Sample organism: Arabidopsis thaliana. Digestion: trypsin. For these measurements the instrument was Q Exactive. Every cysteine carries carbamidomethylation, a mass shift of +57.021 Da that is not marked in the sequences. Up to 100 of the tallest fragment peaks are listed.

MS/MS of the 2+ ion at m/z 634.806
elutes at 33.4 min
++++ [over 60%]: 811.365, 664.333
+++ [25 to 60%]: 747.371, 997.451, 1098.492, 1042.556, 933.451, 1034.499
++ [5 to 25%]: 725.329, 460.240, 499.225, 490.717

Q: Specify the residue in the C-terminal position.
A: Lysine, written K.

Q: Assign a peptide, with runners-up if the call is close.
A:
1. VATWM[+15.9949]GFSEPK (0.99)

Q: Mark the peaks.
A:
460.240 → y4
490.717 → y8-NH3++
499.225 → y8++
664.333 → y6
747.371 → y7-CH4SO
811.365 → y7
933.451 → y8-CH4SO
997.451 → y8
1034.499 → y9-CH4SO
1098.492 → y9

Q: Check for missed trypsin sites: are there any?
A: No.